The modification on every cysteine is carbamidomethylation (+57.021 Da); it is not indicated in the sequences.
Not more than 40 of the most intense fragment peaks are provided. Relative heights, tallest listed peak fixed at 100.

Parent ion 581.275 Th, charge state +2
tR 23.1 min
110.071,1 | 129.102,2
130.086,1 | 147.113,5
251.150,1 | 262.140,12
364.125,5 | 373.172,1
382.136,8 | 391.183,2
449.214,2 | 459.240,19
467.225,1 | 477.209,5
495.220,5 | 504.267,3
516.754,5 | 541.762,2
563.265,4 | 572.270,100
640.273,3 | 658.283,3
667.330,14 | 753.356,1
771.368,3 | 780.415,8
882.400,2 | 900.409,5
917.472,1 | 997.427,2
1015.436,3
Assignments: 110.071 (Imm-H); 129.102 (y1-H2O); 130.086 (y1-NH3); 147.113 (y1); 251.150 (internal HI); 262.140 (y2); 364.125 (b3-H2O); 373.172 (y3-H2O); 382.136 (b3); 391.183 (y3); 459.240 (y7^2+); 467.225 (a4); 477.209 (b4-H2O); 495.220 (b4); 504.267 (y4); 516.754 (y8^2+); 572.270 (prec-H2O^2+); 640.273 (b5-H2O); 658.283 (b5); 667.330 (y5); 753.356 (b6-H2O); 771.368 (b6); 780.415 (y6); 882.400 (b7-H2O); 900.409 (b7); 917.472 (y7); 997.427 (b8-H2O); 1015.436 (b8)
What it could be:
- EDHIYLEDK, probability 99%
Chemical formula: C51H76N12O19
Cleavages seen: 8 of 8
Measured neutral mass: 1160.535 Da
Order not fixed by the main ion series: none

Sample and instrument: Sample conditions: run type: standard. The spectra were recorded with HCD fragmentation. Origin: chemical peptide synthesis.